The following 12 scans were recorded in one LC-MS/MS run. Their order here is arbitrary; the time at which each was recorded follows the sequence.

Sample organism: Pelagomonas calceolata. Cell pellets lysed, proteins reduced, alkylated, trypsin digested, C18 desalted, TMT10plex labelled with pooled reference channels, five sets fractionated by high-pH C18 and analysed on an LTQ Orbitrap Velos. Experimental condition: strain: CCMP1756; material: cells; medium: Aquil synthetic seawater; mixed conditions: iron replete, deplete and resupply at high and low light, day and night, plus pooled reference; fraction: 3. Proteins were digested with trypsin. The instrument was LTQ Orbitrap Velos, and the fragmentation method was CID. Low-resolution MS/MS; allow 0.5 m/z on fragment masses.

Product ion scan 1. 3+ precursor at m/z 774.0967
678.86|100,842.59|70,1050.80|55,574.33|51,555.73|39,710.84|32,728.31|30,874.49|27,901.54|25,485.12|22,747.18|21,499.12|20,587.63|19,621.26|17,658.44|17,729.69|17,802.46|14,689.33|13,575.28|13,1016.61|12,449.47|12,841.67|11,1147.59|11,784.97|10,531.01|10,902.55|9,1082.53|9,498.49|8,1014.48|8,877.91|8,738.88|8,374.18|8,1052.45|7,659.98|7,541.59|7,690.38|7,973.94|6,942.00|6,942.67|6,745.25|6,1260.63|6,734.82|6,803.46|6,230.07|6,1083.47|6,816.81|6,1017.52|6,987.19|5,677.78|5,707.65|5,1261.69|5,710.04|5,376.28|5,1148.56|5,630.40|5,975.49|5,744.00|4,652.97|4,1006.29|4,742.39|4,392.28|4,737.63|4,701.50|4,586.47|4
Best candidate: [TMT6plex]-M[Oxidation]LK[TMT6plex]GGVIMDVIDAEQAR - 99%
Marked peaks:
678.86|100 unknown,842.59|70 unknown,1050.80|55 unknown,574.33|51 y5+,555.73|39 unknown,710.84|32 b9++,728.31|30 unknown,874.49|27 b12++,901.54|25 y8+,485.12|22 unknown,747.18|21 unknown,499.12|20 unknown,587.63|19 b7++,621.26|17 unknown,658.44|17 unknown,729.69|17 unknown,802.46|14 y7+,689.33|13 y6+,575.28|13 y5+ M+1,1016.61|12 y9+,449.47|12 unknown,841.67|11 unknown,1147.59|11 y10+,784.97|10 unknown,531.01|10 b6++,902.55|9 y8+ M+1,1082.53|9 unknown,498.49|8 unknown,1014.48|8 unknown,877.91|8 unknown,738.88|8 unknown,374.18|8 y3+,1052.45|7 unknown,659.98|7 unknown,541.59|7 unknown,690.38|7 y6+ M+1,973.94|6 unknown,942.00|6 unknown,942.67|6 unknown,745.25|6 unknown,1260.63|6 y11+,734.82|6 unknown,803.46|6 y7+ M+1,230.07|6 unknown,1083.47|6 unknown,816.81|6 unknown,1017.52|6 y9+ M+1,987.19|5 unknown,677.78|5 unknown,707.65|5 unknown,1261.69|5 y11+ M+1,710.04|5 unknown,376.28|5 unknown,1148.56|5 y10+ M+1,630.40|5 unknown,975.49|5 unknown,744.00|4 unknown,652.97|4 b8++,1006.29|4 unknown,742.39|4 unknown,392.28|4 unknown,737.63|4 y14++,701.50|4 b9-H2O++,586.47|4 unknown
Elution time: 62.9 minutes

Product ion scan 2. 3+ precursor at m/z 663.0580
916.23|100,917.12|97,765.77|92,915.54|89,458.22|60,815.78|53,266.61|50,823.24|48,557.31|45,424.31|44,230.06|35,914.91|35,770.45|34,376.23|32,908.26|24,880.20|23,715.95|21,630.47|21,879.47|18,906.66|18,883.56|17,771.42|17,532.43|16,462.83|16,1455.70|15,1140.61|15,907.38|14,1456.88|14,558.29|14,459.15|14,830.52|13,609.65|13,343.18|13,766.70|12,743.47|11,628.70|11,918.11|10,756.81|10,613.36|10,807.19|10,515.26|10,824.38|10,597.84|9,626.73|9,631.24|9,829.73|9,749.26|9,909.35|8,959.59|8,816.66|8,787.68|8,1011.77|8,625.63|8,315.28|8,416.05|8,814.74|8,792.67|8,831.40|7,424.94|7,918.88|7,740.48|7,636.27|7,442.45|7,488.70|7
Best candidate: [TMT6plex]-LDVVNLQESLDRK[TMT6plex] - 99%
Marked peaks:
916.23|100 unknown,917.12|97 unknown,765.77|92 y11++,915.54|89 unknown,458.22|60 b2+,815.78|53 unknown,266.61|50 y2++,823.24|48 y12++,557.31|45 b3+,424.31|44 y5++,230.06|35 unknown,914.91|35 unknown,770.45|34 b5+,376.23|32 y1+,908.26|24 unknown,880.20|23 unknown,715.95|21 y10++,630.47|21 unknown,879.47|18 unknown,906.66|18 unknown,883.56|17 b6+,771.42|17 b5+ M+1,532.43|16 y2+,462.83|16 unknown,1455.70|15 b11+,1140.61|15 b8+,907.38|14 unknown,1456.88|14 b11+ M+1,558.29|14 b3+ M+1,459.15|14 b2+ M+1,830.52|13 y5-NH3+,609.65|13 y8++,343.18|13 b1+,766.70|12 unknown,743.47|11 y4-NH3+,628.70|11 unknown,918.11|10 unknown,756.81|10 unknown,613.36|10 unknown,807.19|10 unknown,515.26|10 y2-NH3+,824.38|10 unknown,597.84|9 unknown,626.73|9 unknown,631.24|9 unknown,829.73|9 unknown,749.26|9 unknown,909.35|8 unknown,959.59|8 unknown,816.66|8 unknown,787.68|8 unknown,1011.77|8 b7+,625.63|8 unknown,315.28|8 a1+,416.05|8 unknown,814.74|8 unknown,792.67|8 unknown,831.40|7 y5-NH3+ M+1,424.94|7 unknown,918.88|7 unknown,740.48|7 unknown,636.27|7 unknown,442.45|7 b6++,488.70|7 y6++
Elution time: 58.3 minutes

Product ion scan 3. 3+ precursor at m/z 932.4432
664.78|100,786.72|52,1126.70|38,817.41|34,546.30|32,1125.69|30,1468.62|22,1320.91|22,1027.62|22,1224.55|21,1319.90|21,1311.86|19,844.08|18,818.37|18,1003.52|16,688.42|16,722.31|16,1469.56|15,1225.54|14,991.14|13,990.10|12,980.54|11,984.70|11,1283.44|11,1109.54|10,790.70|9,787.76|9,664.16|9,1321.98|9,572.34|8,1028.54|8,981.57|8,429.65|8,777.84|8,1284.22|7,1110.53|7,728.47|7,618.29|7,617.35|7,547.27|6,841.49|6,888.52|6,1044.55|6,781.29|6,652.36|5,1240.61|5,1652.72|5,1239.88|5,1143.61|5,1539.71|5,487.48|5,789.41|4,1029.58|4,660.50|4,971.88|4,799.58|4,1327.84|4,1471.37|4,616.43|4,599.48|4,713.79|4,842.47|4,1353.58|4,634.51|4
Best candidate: [TMT6plex]-SGGDAAEYEDEDALVGELEEVRGR - 99%
Marked peaks:
664.78|100 y12++,786.72|52 y14++,1126.70|38 y10-NH3+,817.41|34 b7+,546.30|32 b4+,1125.69|30 y20++,1468.62|22 b12+,1320.91|22 unknown,1027.62|22 y9-NH3+,1224.55|21 b10+,1319.90|21 unknown,1311.86|19 unknown,844.08|18 y15++,818.37|18 b7+ M+1,1003.52|16 unknown,688.42|16 b6+,722.31|16 y13++,1469.56|15 b12+ M+1,1225.54|14 b10+ M+1,991.14|13 unknown,990.10|12 y17++,980.54|11 b8+,984.70|11 unknown,1283.44|11 unknown,1109.54|10 b9+,790.70|9 unknown,787.76|9 unknown,664.16|9 unknown,1321.98|9 unknown,572.34|8 y10++,1028.54|8 y9-NH3+ M+1,981.57|8 b8+ M+1,429.65|8 unknown,777.84|8 unknown,1284.22|7 unknown,1110.53|7 b9+ M+1,728.47|7 y6-NH3+,618.29|7 unknown,617.35|7 b5+,547.27|6 b4+ M+1,841.49|6 y7-NH3+,888.52|6 unknown,1044.55|6 y9+,781.29|6 unknown,652.36|5 unknown,1240.61|5 unknown,1652.72|5 b14+,1239.88|5 unknown,1143.61|5 y10+,1539.71|5 b13+,487.48|5 y4+,789.41|4 unknown,1029.58|4 unknown,660.50|4 unknown,971.88|4 unknown,799.58|4 unknown,1327.84|4 y12+,1471.37|4 unknown,616.43|4 y5+,599.48|4 unknown,713.79|4 unknown,842.47|4 y7-NH3+ M+1,1353.58|4 b11+,634.51|4 unknown
Elution time: 61.5 minutes

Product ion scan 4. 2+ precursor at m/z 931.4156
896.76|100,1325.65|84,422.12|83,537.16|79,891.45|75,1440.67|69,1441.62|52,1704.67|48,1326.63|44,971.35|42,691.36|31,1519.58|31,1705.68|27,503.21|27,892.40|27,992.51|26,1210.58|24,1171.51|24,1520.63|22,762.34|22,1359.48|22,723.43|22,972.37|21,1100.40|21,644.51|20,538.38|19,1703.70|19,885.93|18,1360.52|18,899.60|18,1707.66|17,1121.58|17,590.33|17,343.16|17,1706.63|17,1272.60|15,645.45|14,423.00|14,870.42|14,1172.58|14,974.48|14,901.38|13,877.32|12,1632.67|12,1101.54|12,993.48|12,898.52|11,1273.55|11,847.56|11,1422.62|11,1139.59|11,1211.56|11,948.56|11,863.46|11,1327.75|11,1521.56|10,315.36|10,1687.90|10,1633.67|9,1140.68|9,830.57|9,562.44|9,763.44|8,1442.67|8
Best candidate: [TMT6plex]-LC[Carbamidomethyl]STAETFADDSC[Carbamidomethyl]R - 99%
Marked peaks:
896.76|100 unknown,1325.65|84 b10+,422.12|83 y3+,537.16|79 y4+,891.45|75 b6+,1440.67|69 b11+,1441.62|52 b11+ M+1,1704.67|48 unknown,1326.63|44 b10+ M+1,971.35|42 y8+,691.36|31 b4+,1519.58|31 y13+,1705.68|27 unknown,503.21|27 b2+,892.40|27 b6+ M+1,992.51|26 b7+,1210.58|24 b9+,1171.51|24 y10+,1520.63|22 y13+ M+1,762.34|22 b5+,1359.48|22 y12+,723.43|22 unknown,972.37|21 y8+ M+1,1100.40|21 y9+,644.51|20 unknown,538.38|19 unknown,1703.70|19 unknown,885.93|18 unknown,1360.52|18 y12+ M+1,899.60|18 unknown,1707.66|17 unknown,1121.58|17 b8-H2O+,590.33|17 b3+,343.16|17 b1+,1706.63|17 unknown,1272.60|15 y11+,645.45|14 unknown,423.00|14 y3+ M+1,870.42|14 y7+,1172.58|14 y10+ M+1,974.48|14 b7-H2O+,901.38|13 unknown,877.32|12 unknown,1632.67|12 unknown,1101.54|12 y9+ M+1,993.48|12 b7+ M+1,898.52|11 unknown,1273.55|11 y11+ M+1,847.56|11 unknown,1422.62|11 b11-H2O+,1139.59|11 b8+,1211.56|11 b9+ M+1,948.56|11 unknown,863.46|11 a6+,1327.75|11 unknown,1521.56|10 unknown,315.36|10 a1+,1687.90|10 unknown,1633.67|9 unknown,1140.68|9 b8+ M+1,830.57|9 unknown,562.44|9 a3+,763.44|8 b5+ M+1,1442.67|8 unknown
Elution time: 50.4 minutes

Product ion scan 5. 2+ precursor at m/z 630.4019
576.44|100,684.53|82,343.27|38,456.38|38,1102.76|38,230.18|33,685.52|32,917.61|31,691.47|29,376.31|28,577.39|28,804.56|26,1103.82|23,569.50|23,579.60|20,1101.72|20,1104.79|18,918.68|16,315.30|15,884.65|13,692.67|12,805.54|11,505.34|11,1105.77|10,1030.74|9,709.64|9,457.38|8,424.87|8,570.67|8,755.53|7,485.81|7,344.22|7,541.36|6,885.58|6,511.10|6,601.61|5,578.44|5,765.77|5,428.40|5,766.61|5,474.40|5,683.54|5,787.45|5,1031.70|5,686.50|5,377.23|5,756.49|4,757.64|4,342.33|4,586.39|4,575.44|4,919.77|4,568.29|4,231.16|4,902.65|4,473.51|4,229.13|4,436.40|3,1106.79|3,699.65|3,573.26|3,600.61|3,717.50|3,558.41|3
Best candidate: [TMT6plex]-LLLDAEK[TMT6plex] - 99%
Marked peaks:
576.44|100 y3+,684.53|82 b4+,343.27|38 b1+,456.38|38 b2+,1102.76|38 unknown,230.18|33 unknown,685.52|32 b4+ M+1,917.61|31 y6+,691.47|29 y4+,376.31|28 y1+,577.39|28 y3+ M+1,804.56|26 y5+,1103.82|23 unknown,569.50|23 b3+,579.60|20 unknown,1101.72|20 unknown,1104.79|18 unknown,918.68|16 y6+ M+1,315.30|15 a1+,884.65|13 b6+,692.67|12 y4+ M+1,805.54|11 y5+ M+1,505.34|11 y2+,1105.77|10 unknown,1030.74|9 unknown,709.64|9 unknown,457.38|8 b2+ M+1,424.87|8 unknown,570.67|8 b3+ M+1,755.53|7 b5+,485.81|7 unknown,344.22|7 unknown,541.36|6 unknown,885.58|6 b6+ M+1,511.10|6 unknown,601.61|5 unknown,578.44|5 unknown,765.77|5 unknown,428.40|5 a2+,766.61|5 unknown,474.40|5 unknown,683.54|5 unknown,787.45|5 y5-NH3+,1031.70|5 unknown,686.50|5 unknown,377.23|5 y1+ M+1,756.49|4 b5+ M+1,757.64|4 unknown,342.33|4 unknown,586.39|4 unknown,575.44|4 unknown,919.77|4 unknown,568.29|4 unknown,231.16|4 unknown,902.65|4 unknown,473.51|4 unknown,229.13|4 unknown,436.40|3 unknown,1106.79|3 unknown,699.65|3 unknown,573.26|3 unknown,600.61|3 unknown,717.50|3 unknown,558.41|3 y3-H2O+
Elution time: 56.0 minutes

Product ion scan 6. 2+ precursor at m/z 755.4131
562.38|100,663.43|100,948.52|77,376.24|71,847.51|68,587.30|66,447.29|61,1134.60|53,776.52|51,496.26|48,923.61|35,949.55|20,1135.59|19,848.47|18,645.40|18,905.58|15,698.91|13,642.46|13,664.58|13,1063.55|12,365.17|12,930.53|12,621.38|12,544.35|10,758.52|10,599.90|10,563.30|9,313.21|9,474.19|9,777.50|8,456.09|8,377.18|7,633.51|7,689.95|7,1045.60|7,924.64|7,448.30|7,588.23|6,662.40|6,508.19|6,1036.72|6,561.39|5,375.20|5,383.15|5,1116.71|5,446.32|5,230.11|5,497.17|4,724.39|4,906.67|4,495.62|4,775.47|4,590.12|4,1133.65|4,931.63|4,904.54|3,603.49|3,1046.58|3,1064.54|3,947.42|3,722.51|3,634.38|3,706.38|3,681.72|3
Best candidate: [Acetyl]-AISC[Carbamidomethyl]LFLTDAK[TMT6plex] - 99%
Marked peaks:
562.38|100 y3+,663.43|100 y4+,948.52|77 b8+,376.24|71 y1+,847.51|68 b7+,587.30|66 b5+,447.29|61 y2+,1134.60|53 b10+,776.52|51 y5+,496.26|48 unknown,923.61|35 y6+,949.55|20 b8+ M+1,1135.59|19 b10+ M+1,848.47|18 b7+ M+1,645.40|18 y4-H2O+,905.58|15 y6-H2O+,698.91|13 y10++,642.46|13 y9++,664.58|13 y4+ M+1,1063.55|12 b9+,365.17|12 unknown,930.53|12 b8-H2O+,621.38|12 unknown,544.35|10 y3-H2O+,758.52|10 y5-H2O+,599.90|10 unknown,563.30|9 y3+ M+1,313.21|9 unknown,474.19|9 b4+,777.50|8 y5+ M+1,456.09|8 unknown,377.18|7 y1+ M+1,633.51|7 unknown,689.95|7 unknown,1045.60|7 b9-H2O+,924.64|7 y6+ M+1,448.30|7 y2+ M+1,588.23|6 b5+ M+1,662.40|6 unknown,508.19|6 unknown,1036.72|6 y7+,561.39|5 unknown,375.20|5 unknown,383.15|5 unknown,1116.71|5 b10-H2O+,446.32|5 a4+,230.11|5 unknown,497.17|4 unknown,724.39|4 unknown,906.67|4 y6-H2O+ M+1,495.62|4 unknown,775.47|4 unknown,590.12|4 unknown,1133.65|4 unknown,931.63|4 b8-H2O+ M+1,904.54|3 unknown,603.49|3 unknown,1046.58|3 b9-H2O+ M+1,1064.54|3 b9+ M+1,947.42|3 unknown,722.51|3 unknown,634.38|3 unknown,706.38|3 a6+,681.72|3 unknown
Elution time: 73.0 minutes

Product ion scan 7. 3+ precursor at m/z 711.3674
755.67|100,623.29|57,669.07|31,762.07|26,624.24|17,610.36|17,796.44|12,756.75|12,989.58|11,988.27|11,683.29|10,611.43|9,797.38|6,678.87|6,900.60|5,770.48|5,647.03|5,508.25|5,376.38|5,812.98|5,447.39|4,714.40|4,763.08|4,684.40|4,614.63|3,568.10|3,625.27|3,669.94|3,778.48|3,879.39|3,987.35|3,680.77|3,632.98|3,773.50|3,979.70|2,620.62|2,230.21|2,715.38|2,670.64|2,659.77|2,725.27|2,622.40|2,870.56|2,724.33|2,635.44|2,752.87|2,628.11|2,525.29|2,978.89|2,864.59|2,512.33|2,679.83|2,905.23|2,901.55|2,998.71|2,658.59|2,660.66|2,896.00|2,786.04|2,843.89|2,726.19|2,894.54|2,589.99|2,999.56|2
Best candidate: [TMT6plex]-YDDIRIESDADYAK[TMT6plex] - 99%
Marked peaks:
755.67|100 y11++,623.29|57 b3+,669.07|31 b9++,762.07|26 b11++,624.24|17 b3+ M+1,610.36|17 y3+,796.44|12 y5+,756.75|12 unknown,989.58|11 unknown,988.27|11 unknown,683.29|10 unknown,611.43|9 unknown,797.38|6 y5+ M+1,678.87|6 unknown,900.60|5 unknown,770.48|5 unknown,647.03|5 unknown,508.25|5 b2+,376.38|5 y1+,812.98|5 y12++,447.39|4 y2+,714.40|4 unknown,763.08|4 unknown,684.40|4 unknown,614.63|3 unknown,568.10|3 unknown,625.27|3 unknown,669.94|3 unknown,778.48|3 y5-H2O+,879.39|3 unknown,987.35|3 unknown,680.77|3 unknown,632.98|3 unknown,773.50|3 unknown,979.70|2 unknown,620.62|2 unknown,230.21|2 unknown,715.38|2 unknown,670.64|2 unknown,659.77|2 unknown,725.27|2 unknown,622.40|2 unknown,870.56|2 unknown,724.33|2 unknown,635.44|2 unknown,752.87|2 unknown,628.11|2 unknown,525.29|2 unknown,978.89|2 unknown,864.59|2 unknown,512.33|2 unknown,679.83|2 unknown,905.23|2 unknown,901.55|2 unknown,998.71|2 unknown,658.59|2 unknown,660.66|2 unknown,896.00|2 unknown,786.04|2 unknown,843.89|2 unknown,726.19|2 unknown,894.54|2 unknown,589.99|2 unknown,999.56|2 unknown
Elution time: 49.1 minutes

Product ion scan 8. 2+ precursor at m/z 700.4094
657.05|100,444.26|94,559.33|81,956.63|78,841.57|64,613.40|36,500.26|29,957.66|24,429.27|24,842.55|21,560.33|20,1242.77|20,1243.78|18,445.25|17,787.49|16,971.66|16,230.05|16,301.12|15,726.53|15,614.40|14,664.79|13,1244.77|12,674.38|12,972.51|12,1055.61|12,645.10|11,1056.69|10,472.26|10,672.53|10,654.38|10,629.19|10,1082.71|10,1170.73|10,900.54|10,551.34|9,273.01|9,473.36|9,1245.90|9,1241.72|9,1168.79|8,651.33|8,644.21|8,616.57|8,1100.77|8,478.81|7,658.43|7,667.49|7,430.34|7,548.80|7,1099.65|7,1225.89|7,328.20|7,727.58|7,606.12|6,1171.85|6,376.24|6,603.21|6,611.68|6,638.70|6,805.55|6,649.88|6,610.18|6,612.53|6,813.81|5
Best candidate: [TMT6plex]-AQALLDDVLGR - 99%
Marked peaks:
657.05|100 unknown,444.26|94 y4+,559.33|81 y5+,956.63|78 b7+,841.57|64 b6+,613.40|36 b4+,500.26|29 b3+,957.66|24 b7+ M+1,429.27|24 b2+,842.55|21 b6+ M+1,560.33|20 y5+ M+1,1242.77|20 unknown,1243.78|18 unknown,445.25|17 y4+ M+1,787.49|16 y7+,971.66|16 y9+,230.05|16 unknown,301.12|15 b1+,726.53|15 b5+,614.40|14 b4+ M+1,664.79|13 unknown,1244.77|12 unknown,674.38|12 y6+,972.51|12 y9+ M+1,1055.61|12 b8+,645.10|11 unknown,1056.69|10 unknown,472.26|10 a3+,672.53|10 unknown,654.38|10 unknown,629.19|10 unknown,1082.71|10 unknown,1170.73|10 unknown,900.54|10 y8+,551.34|9 unknown,273.01|9 unknown,473.36|9 unknown,1245.90|9 unknown,1241.72|9 unknown,1168.79|8 b9+,651.33|8 unknown,644.21|8 unknown,616.57|8 unknown,1100.77|8 unknown,478.81|7 unknown,658.43|7 unknown,667.49|7 unknown,430.34|7 b2+ M+1,548.80|7 unknown,1099.65|7 y10+,1225.89|7 b10+,328.20|7 y3-NH3+,727.58|7 b5+ M+1,606.12|6 unknown,1171.85|6 unknown,376.24|6 unknown,603.21|6 unknown,611.68|6 unknown,638.70|6 unknown,805.55|6 unknown,649.88|6 unknown,610.18|6 unknown,612.53|6 unknown,813.81|5 unknown
Elution time: 68.4 minutes

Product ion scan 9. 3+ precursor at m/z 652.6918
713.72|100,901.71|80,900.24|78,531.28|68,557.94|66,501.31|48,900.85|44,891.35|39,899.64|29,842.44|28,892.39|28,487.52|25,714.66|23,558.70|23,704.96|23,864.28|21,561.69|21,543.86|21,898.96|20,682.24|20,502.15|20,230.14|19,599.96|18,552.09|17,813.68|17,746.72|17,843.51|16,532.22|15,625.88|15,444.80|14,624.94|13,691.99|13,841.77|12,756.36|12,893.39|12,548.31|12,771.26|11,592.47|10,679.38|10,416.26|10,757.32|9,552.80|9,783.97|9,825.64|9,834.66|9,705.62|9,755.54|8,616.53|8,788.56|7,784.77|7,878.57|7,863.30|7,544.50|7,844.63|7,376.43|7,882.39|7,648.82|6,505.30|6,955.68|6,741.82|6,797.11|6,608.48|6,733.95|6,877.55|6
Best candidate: [TMT6plex]-GEDK[TMT6plex]LIYMTGTNR - 99%
Marked peaks:
713.72|100 y10++,901.71|80 unknown,900.24|78 unknown,531.28|68 b3+,557.94|66 b6++,501.31|48 b5++,900.85|44 unknown,891.35|39 b12++,899.64|29 unknown,842.44|28 y7+,892.39|28 unknown,487.52|25 unknown,714.66|23 unknown,558.70|23 unknown,704.96|23 unknown,864.28|21 unknown,561.69|21 unknown,543.86|21 unknown,898.96|20 unknown,682.24|20 unknown,502.15|20 unknown,230.14|19 unknown,599.96|18 unknown,552.09|17 unknown,813.68|17 unknown,746.72|17 unknown,843.51|16 y7+ M+1,532.22|15 b3+ M+1,625.88|15 unknown,444.80|14 b4++,624.94|13 unknown,691.99|13 unknown,841.77|12 unknown,756.36|12 unknown,893.39|12 unknown,548.31|12 y5+,771.26|11 y11++,592.47|10 unknown,679.38|10 y6+,416.26|10 b2+,757.32|9 unknown,552.80|9 unknown,783.97|9 b10++,825.64|9 b11-H2O++,834.66|9 b11++,705.62|9 unknown,755.54|8 b9++,616.53|8 unknown,788.56|7 unknown,784.77|7 unknown,878.57|7 unknown,863.30|7 unknown,544.50|7 unknown,844.63|7 unknown,376.43|7 unknown,882.39|7 unknown,648.82|6 unknown,505.30|6 unknown,955.68|6 unknown,741.82|6 unknown,797.11|6 unknown,608.48|6 unknown,733.95|6 unknown,877.55|6 unknown
Elution time: 48.6 minutes

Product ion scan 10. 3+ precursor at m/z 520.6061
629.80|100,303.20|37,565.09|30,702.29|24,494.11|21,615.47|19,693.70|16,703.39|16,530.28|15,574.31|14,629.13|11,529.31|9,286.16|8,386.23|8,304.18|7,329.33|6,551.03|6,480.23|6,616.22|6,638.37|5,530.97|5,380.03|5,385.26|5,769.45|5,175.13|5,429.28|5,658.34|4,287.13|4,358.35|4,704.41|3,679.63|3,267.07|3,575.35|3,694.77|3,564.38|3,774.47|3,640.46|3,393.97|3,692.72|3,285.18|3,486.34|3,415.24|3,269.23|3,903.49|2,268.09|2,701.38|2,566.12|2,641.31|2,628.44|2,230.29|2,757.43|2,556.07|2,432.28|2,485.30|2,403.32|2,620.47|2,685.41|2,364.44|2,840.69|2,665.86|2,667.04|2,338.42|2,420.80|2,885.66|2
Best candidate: [TMT6plex]-GVDREAEAAEQR - 99%
Marked peaks:
629.80|100 b10++,303.20|37 y2+,565.09|30 b9++,702.29|24 unknown,494.11|21 b7++,615.47|19 unknown,693.70|16 b11++,703.39|16 unknown,530.28|15 y9++,574.31|14 y5+,629.13|11 unknown,529.31|9 b8++,286.16|8 y2-NH3+,386.23|8 b2+,304.18|7 unknown,329.33|6 unknown,551.03|6 unknown,480.23|6 unknown,616.22|6 unknown,638.37|5 unknown,530.97|5 unknown,380.03|5 unknown,385.26|5 unknown,769.45|5 b5-NH3+,175.13|5 y1+,429.28|5 b6++,658.34|4 unknown,287.13|4 unknown,358.35|4 a2+,704.41|3 unknown,679.63|3 unknown,267.07|3 unknown,575.35|3 y5+ M+1,694.77|3 unknown,564.38|3 unknown,774.47|3 y7+,640.46|3 unknown,393.97|3 unknown,692.72|3 unknown,285.18|3 y2-H2O+,486.34|3 unknown,415.24|3 y3-NH3+,269.23|3 unknown,903.49|2 y8+,268.09|2 unknown,701.38|2 unknown,566.12|2 unknown,641.31|2 unknown,628.44|2 unknown,230.29|2 unknown,757.43|2 unknown,556.07|2 unknown,432.28|2 y3+,485.30|2 unknown,403.32|2 unknown,620.47|2 unknown,685.41|2 unknown,364.44|2 unknown,840.69|2 unknown,665.86|2 unknown,667.04|2 unknown,338.42|2 unknown,420.80|2 unknown,885.66|2 unknown
Elution time: 29.3 minutes

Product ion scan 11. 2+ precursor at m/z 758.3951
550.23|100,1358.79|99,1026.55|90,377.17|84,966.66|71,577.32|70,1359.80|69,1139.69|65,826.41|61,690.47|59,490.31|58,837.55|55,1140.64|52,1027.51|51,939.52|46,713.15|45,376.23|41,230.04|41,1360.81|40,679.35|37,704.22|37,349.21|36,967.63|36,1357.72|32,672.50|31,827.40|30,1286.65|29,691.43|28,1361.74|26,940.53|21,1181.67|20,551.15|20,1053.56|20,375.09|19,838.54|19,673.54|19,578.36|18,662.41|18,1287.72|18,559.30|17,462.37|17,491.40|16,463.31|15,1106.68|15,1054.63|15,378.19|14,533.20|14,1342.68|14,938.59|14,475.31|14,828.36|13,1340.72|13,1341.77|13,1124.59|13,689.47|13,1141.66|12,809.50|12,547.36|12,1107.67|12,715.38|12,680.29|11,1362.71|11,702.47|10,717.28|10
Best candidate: [TMT6plex]-FLSLFESAGC[Carbamidomethyl]R - 99%
Marked peaks:
550.23|100 y5+,1358.79|99 unknown,1026.55|90 y9+,377.17|84 b1+,966.66|71 b6+,577.32|70 b3+,1359.80|69 unknown,1139.69|65 y10+,826.41|61 y7+,690.47|59 b4+,490.31|58 b2+,837.55|55 b5+,1140.64|52 y10+ M+1,1027.51|51 y9+ M+1,939.52|46 y8+,713.15|45 unknown,376.23|41 unknown,230.04|41 unknown,1360.81|40 unknown,679.35|37 y6+,704.22|37 unknown,349.21|36 a1+,967.63|36 b6+ M+1,1357.72|32 unknown,672.50|31 b4-H2O+,827.40|30 y7+ M+1,1286.65|29 unknown,691.43|28 b4+ M+1,1361.74|26 unknown,940.53|21 y8+ M+1,1181.67|20 b9+,551.15|20 y5+ M+1,1053.56|20 b7+,375.09|19 unknown,838.54|19 b5+ M+1,673.54|19 unknown,578.36|18 b3+ M+1,662.41|18 unknown,1287.72|18 unknown,559.30|17 b3-H2O+,462.37|17 a2+,491.40|16 b2+ M+1,463.31|15 unknown,1106.68|15 b8-H2O+,1054.63|15 b7+ M+1,378.19|14 b1+ M+1,533.20|14 unknown,1342.68|14 unknown,938.59|14 a6+,475.31|14 unknown,828.36|13 unknown,1340.72|13 unknown,1341.77|13 unknown,1124.59|13 b8+,689.47|13 unknown,1141.66|12 unknown,809.50|12 unknown,547.36|12 unknown,1107.67|12 b8-H2O+ M+1,715.38|12 unknown,680.29|11 y6+ M+1,1362.71|11 unknown,702.47|10 unknown,717.28|10 unknown
Elution time: 70.9 minutes

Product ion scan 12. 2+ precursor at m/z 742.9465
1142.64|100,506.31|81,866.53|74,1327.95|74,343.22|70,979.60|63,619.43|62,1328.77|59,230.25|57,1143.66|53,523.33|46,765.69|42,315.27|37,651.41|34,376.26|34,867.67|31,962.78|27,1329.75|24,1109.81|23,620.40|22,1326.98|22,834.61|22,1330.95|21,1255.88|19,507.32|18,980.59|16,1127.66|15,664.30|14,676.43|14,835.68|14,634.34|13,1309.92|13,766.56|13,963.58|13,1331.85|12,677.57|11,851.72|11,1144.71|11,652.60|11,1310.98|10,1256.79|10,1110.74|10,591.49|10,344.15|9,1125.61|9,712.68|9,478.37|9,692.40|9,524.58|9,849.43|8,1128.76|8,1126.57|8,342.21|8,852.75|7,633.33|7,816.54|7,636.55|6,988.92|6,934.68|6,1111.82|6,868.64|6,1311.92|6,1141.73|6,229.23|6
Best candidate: [TMT6plex]-IYLTNQFK[TMT6plex] - 99%
Marked peaks:
1142.64|100 y7+,506.31|81 b2+,866.53|74 y5+,1327.95|74 unknown,343.22|70 b1+,979.60|63 y6+,619.43|62 b3+,1328.77|59 unknown,230.25|57 unknown,1143.66|53 y7+ M+1,523.33|46 y2+,765.69|42 unknown,315.27|37 a1+,651.41|34 y3+,376.26|34 y1+,867.67|31 y5+ M+1,962.78|27 unknown,1329.75|24 unknown,1109.81|23 unknown,620.40|22 b3+ M+1,1326.98|22 unknown,834.61|22 b5+,1330.95|21 unknown,1255.88|19 unknown,507.32|18 b2+ M+1,980.59|16 y6+ M+1,1127.66|15 unknown,664.30|14 unknown,676.43|14 unknown,835.68|14 b5+ M+1,634.34|13 y3-NH3+,1309.92|13 unknown,766.56|13 unknown,963.58|13 unknown,1331.85|12 unknown,677.57|11 unknown,851.72|11 unknown,1144.71|11 unknown,652.60|11 y3+ M+1,1310.98|10 unknown,1256.79|10 unknown,1110.74|10 unknown,591.49|10 a3+,344.15|9 unknown,1125.61|9 y7-NH3+,712.68|9 unknown,478.37|9 a2+,692.40|9 unknown,524.58|9 unknown,849.43|8 y5-NH3+,1128.76|8 unknown,1126.57|8 y7-NH3+ M+1,342.21|8 unknown,852.75|7 unknown,633.33|7 y3-H2O+,816.54|7 b5-H2O+,636.55|6 unknown,988.92|6 unknown,934.68|6 a6+,1111.82|6 unknown,868.64|6 unknown,1311.92|6 unknown,1141.73|6 unknown,229.23|6 unknown
Elution time: 56.7 minutes